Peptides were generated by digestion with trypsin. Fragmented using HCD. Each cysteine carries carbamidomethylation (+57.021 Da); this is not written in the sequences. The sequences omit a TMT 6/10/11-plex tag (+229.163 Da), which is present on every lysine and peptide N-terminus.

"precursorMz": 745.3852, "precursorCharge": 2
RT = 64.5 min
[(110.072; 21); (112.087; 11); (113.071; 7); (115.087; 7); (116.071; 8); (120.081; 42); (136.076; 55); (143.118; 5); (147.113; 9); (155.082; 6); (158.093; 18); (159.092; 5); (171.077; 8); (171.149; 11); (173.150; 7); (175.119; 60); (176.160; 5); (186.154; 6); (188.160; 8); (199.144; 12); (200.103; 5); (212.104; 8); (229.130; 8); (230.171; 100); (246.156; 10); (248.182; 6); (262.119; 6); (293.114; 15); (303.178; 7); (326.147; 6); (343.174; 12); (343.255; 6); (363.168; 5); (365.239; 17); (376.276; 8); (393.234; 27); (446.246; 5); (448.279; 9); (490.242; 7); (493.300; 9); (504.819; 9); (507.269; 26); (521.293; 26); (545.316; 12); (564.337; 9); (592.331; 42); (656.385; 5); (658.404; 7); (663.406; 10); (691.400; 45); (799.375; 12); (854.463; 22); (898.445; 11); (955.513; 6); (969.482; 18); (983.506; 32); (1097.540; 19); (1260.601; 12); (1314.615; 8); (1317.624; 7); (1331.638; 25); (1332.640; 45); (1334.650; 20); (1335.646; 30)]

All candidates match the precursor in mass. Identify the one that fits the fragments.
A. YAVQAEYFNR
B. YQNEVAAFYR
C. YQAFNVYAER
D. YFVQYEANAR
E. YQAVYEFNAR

E, that is, YQAVYEFNAR. Matched b and y ion counts: 5 for A, 5 for B, 7 for C, 4 for D and 13 for E.

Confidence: very high, 99%
Peak annotations:
112.087  imm(R-NH3)
120.081  imm(F)
136.076  imm(Y)
158.093  y1-NH3
175.119  y1
200.103  internal-QA
229.130  y2-NH3
230.171  intact tag
246.156  y2
262.119  internal-FN
293.114  internal-YE
343.174  y3-NH3
365.239  a1
393.234  b1
490.242  y4-NH3
493.300  a2
507.269  y4
521.293  b2
564.337  a3
592.331  b3
663.406  a4
691.400  b4
799.375  y6
854.463  b5
898.445  y7
955.513  a6
969.482  y8
983.506  b6
1097.540  y9